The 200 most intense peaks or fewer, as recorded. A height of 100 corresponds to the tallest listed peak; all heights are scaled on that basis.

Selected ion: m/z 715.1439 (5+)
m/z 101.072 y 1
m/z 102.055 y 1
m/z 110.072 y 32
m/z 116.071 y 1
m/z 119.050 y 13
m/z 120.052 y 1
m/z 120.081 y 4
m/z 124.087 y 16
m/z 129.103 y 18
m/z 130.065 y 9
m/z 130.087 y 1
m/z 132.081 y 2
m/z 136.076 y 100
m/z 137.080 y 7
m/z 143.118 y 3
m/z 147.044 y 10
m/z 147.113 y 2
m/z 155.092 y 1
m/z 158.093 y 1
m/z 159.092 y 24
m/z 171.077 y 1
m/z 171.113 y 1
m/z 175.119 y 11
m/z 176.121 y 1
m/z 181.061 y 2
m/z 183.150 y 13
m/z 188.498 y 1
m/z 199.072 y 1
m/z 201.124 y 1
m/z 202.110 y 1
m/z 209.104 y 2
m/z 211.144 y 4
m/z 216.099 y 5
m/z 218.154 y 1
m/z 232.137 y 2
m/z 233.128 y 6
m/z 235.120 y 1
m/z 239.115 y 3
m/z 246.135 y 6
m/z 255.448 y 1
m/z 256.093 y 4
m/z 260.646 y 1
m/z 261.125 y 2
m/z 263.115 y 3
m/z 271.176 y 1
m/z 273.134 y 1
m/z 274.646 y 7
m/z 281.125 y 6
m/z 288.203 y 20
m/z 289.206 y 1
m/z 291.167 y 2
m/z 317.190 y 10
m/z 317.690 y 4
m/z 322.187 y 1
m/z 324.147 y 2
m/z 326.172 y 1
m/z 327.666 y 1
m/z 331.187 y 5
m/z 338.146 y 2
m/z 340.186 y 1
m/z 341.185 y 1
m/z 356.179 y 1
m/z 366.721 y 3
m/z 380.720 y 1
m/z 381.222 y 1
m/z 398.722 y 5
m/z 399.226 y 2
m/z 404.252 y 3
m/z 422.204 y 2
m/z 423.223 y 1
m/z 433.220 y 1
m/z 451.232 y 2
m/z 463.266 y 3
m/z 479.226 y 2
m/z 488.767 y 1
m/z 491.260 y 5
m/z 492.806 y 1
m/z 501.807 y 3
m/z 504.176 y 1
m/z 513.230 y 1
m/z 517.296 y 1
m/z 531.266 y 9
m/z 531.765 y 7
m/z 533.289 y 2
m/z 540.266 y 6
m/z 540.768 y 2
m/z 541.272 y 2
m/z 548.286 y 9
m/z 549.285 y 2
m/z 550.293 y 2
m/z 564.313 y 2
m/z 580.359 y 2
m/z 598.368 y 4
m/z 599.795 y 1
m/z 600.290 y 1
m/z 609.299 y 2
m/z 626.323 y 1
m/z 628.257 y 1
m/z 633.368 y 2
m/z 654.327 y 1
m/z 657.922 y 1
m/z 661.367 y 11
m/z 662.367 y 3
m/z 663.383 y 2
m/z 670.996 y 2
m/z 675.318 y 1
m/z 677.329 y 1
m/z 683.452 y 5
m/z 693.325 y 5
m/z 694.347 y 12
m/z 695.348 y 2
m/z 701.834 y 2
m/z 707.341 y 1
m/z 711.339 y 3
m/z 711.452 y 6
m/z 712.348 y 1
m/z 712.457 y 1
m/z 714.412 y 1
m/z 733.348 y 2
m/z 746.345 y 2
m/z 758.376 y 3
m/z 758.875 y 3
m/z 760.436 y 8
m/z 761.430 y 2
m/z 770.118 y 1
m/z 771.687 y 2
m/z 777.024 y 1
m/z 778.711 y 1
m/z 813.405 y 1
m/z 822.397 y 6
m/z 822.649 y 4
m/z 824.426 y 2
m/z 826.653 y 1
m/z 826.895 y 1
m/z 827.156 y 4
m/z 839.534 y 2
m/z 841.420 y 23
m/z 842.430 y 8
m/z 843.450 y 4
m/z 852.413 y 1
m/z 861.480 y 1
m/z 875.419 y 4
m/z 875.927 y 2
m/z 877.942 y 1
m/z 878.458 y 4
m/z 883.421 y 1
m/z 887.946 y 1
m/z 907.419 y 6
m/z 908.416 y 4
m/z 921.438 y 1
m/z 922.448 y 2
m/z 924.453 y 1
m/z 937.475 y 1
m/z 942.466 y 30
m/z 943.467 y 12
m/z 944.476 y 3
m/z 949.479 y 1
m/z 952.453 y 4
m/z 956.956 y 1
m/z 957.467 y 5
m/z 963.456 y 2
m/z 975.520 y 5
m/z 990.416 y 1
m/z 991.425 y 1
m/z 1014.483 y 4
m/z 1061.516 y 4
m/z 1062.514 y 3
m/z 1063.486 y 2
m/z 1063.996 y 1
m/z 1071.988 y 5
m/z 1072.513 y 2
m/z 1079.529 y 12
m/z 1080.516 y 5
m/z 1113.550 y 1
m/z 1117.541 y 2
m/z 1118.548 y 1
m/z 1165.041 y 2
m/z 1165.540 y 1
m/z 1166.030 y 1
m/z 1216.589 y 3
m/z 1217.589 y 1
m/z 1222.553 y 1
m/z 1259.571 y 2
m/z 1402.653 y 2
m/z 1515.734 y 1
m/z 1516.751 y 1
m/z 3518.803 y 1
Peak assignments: y1 +R (175.119); y2 +L (288.203); y5 +YNE (694.347); y6 +F (841.420); y7 +T (942.466); y8 +H (1079.529); y8(2+) (540.266); y9 +H (1216.589); y10 +W (1402.653); y10(2+) (701.834); y11 +I (1515.734); y11(2+) (758.376); y14(2+) +MEK (952.453); b24(3+) (1014.483); y1-NH3 (158.093); y2-NH3 (271.176); y5-NH3 (677.329); y7-H2O (924.453); y8-H2O (1061.516); y8-H2O(2+) (531.266); y9-H2O(2+) (599.795); y10-NH3(2+) (693.325); y12-H2O(2+) (813.405); y13-H2O(2+) (877.942); y19-NH3(2+) (1259.571); internal-GI-CO (143.118); internal-GI (171.113); internal-PI-CO (183.150); internal-VT (201.124); internal-PI (211.144); internal-TN (216.099); internal-YP-CO (233.128); internal-HT (239.115); internal-YP (261.125); internal-WH (324.147); internal-PIE (340.186); Imm-E (102.055); Imm-H (110.072); Imm-F (120.081); Imm-Y (136.076); Imm-W (159.092); Imm-Y iso1 (137.080); y1 iso1 (176.121); y2 iso1 (289.206); y8-H2O(2+) iso1 (531.765); y8(2+) iso1 (540.768); y8(2+) iso2 (541.272); y5 iso1 (695.348); y11(2+) iso1 (758.875); y6 iso1 (842.430); y7 iso1 (943.467); y7 iso2 (944.476); y8-H2O iso1 (1062.514); y9 iso1 (1217.589)
What it could be:
  KYPIEHGIVTNWDDMEKIWHHTFYNELR (90%)
Modified residues: none
Error: -8.7 ppm
Share of listed intensity explained: 53%
Stretches of unproven order: K1-D14, M15-K17, N25-E26

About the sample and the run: Sample origin: Homo sapiens. Sample conditions: material: peripheral blood mononuclear cells; treatment: untreated control; extract: cytoplasmic proteins; method: LC-MS/MS, Q Exactive. MS/MS fragmentation: HCD.